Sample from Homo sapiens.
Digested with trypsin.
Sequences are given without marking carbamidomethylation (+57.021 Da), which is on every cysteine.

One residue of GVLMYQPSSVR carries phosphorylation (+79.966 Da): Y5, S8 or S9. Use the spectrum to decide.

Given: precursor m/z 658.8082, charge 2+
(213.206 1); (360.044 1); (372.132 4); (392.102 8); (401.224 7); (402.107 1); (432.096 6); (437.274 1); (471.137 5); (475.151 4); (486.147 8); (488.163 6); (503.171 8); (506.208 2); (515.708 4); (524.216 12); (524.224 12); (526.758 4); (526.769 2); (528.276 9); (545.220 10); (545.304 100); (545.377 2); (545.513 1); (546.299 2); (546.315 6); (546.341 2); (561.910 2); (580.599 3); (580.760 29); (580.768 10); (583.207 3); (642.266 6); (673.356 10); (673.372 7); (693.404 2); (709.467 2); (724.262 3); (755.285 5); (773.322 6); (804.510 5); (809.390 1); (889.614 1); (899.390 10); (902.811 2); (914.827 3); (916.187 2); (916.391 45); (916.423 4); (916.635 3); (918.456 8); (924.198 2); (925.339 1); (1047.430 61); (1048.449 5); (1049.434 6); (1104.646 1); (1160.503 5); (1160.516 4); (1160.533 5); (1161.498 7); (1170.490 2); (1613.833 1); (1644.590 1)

y5 at 545.304 and y6 at 673.356: consistent with Y5, not with S8. Supporting ion data: y5 at 545.304 and y6 at 673.356. Fit: Y5, not S9. So it is Y5: GVLMY[Phospho]QPSSVR.

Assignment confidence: 99%
Assigned peaks: y5 545.304 | y8 1047.430 | y7 916.391 | y9^2 580.760 | y8^2 524.224 | y6 673.356 | y5-17 528.276 | b4 401.224 | int LMY[Phospho] 488.163 | b6-17 755.285 | y8-17^2 515.708 | y9 1160.516